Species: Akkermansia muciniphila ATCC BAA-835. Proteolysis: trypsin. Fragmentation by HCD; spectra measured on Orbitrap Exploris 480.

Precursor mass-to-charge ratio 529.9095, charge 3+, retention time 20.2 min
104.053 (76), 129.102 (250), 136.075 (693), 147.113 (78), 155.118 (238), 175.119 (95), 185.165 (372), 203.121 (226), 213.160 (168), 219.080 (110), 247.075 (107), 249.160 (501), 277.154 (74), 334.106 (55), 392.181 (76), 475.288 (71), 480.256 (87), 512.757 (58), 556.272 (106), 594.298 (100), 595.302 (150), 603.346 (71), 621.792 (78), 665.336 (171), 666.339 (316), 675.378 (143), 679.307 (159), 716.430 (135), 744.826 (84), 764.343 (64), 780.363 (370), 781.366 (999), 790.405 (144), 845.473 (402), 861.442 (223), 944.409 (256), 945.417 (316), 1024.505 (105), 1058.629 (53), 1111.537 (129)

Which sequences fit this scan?
VMDMSYADGDRISK
Confidence: 99%
Lower-ranked matches: -

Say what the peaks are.
147.113: y1; 675.378: y6; 790.405: y7; 861.442: y8; 1024.505: y9; 512.757: y9(2+); 1111.537: y10; 556.272: y10(2+); 621.792: y11(2+); 679.307: y12(2+); 744.826: y13(2+); 129.102: y1-18; 203.121: a2; 334.106: DMS internal; 104.053: imm(M); 136.075: imm(Y)
Likely interfering peptide: LYDANGFTR [z=2] - 175.119: y1; 277.154: b2; 392.181: b3; 480.256: y4; 594.298: y5; 665.336: y6; 780.363: y7